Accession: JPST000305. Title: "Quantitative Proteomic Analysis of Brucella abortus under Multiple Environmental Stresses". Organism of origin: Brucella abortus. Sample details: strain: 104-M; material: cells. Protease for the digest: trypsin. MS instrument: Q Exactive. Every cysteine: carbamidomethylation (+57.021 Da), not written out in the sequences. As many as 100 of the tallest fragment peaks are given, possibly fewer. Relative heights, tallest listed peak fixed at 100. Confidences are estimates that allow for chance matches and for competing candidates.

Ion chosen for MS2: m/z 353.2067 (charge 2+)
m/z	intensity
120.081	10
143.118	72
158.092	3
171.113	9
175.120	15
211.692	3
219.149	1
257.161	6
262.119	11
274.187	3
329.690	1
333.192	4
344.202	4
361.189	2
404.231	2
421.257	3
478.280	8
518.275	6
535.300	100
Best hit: GLGGFVR
Confidence in the match: 99%
Mods: none
Formula: C32H52N10O8
Calculated monoisotopic mass: 704.3970 Da
Precursor error: +2.7 ppm
Bond coverage: 5 of 6
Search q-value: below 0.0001
Taxon: Brucella abortus
Neutral mass: 704.399 Da
Residues the ladder does not order: G1-L2
Peak identities: 175.120 [y1], 274.187 [y2], 421.257 [y3], 478.280 [y4], 535.300 [y5], 171.113 [b2], 158.092 [y1-NH3], 257.161 [y2-NH3], 404.231 [y3-NH3], 518.275 [y5-NH3], 143.118 [a2], 344.202 [precursor-H2O++], 262.119 [internal GGF], 361.189 [internal GGFV], 120.081 [Imm-F]